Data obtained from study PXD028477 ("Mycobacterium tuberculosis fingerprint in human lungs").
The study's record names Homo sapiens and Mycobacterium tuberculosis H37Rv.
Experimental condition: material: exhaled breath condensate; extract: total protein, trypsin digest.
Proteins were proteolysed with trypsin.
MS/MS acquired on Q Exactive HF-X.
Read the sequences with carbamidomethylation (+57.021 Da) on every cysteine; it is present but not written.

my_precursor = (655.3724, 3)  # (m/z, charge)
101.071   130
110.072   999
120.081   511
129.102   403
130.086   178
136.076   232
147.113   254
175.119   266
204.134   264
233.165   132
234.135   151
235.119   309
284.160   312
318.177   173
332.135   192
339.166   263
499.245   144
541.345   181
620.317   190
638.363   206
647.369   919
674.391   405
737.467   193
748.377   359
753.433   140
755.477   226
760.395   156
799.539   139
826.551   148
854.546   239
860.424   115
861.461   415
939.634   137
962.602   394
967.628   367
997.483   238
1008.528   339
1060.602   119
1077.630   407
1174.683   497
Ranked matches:
1) RVVSVLTVLHQDWLNGK 99%
Mass error: -2.5 ppm
Intensity explained: 46%
Bond coverage: 9 of 16
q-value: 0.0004
Neutral mass: 1963.095 Da
Specificity: one end was not made by the enzyme
Order not fixed by the main ion series: R1-V5, L6-T7, Q11-D12, W13-L14
Interpreted peaks: imm(H) at 110.072, b2-NH3 2+ at 120.081, b12 2+ at 674.391, y1-H2O at 129.102, b9 at 967.628, y2 at 204.134, y1 at 147.113, b8 at 854.546, y8 at 997.483, b7 at 755.477, b7-H2O at 737.467, b5 at 541.345, y1-NH3 at 130.086, y3 at 318.177, a8 at 826.551, y8 2+ at 499.245, a9 at 939.634, imm(Q) at 101.071, y7 at 860.424